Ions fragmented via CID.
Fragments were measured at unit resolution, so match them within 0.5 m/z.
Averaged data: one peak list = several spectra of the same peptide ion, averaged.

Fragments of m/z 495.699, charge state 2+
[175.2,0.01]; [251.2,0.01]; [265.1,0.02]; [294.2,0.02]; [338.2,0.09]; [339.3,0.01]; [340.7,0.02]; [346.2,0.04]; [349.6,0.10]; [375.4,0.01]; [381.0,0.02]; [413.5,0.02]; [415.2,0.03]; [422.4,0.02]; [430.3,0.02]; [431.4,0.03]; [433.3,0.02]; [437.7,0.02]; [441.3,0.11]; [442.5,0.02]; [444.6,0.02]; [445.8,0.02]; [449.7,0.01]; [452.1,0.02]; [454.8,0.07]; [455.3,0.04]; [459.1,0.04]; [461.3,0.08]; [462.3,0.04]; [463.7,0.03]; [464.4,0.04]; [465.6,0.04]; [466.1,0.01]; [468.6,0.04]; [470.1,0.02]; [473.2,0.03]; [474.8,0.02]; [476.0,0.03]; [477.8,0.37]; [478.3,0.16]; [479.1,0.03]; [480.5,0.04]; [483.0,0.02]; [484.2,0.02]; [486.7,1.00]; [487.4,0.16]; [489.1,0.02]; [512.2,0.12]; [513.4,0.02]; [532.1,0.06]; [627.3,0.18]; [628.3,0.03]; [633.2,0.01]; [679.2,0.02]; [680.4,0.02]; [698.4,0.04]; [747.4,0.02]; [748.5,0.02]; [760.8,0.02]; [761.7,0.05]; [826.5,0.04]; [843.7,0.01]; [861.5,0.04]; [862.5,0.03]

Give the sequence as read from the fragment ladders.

The precursor sits at m/z 495.699 with charge 2+, so the neutral mass is 989.383 Da.

Start at 19.018 (water plus a proton) and follow the y series from the C-terminus:
y? 441.3: +422.3 = unidentified residues
y? 512.2: +70.9 = A
y? 627.3: +115.1 = D
y? 698.4: +71.1 = A
y? 861.5: +163.1 = Y
End of the y ladder to MH+: 128.9 = E

Together the steps give EYADA<gap 422.3>, with each open stretch written as its mass.

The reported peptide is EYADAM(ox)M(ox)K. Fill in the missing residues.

- M(ox)M(ox)K: calculated 422.166, observed 422.3
The peptide's calculated mass is 989.383 Da.

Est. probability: 0.99
Ion assignments:
- y3+ +M(ox)M(ox)K, 441.3
- y4+ +A, 512.2
- y5+ +D, 627.3
- y6+ +A, 698.4
- y6++, 349.6
- y7+ +Y, 861.5
- y7++, 431.4
- b3-H2O+, 346.2
- b4-H2O+, 461.3
- b7-H2O+, 826.5
- p-H2O++, 486.7
- y5+ M+1, 628.3
- y7+ M+1, 862.5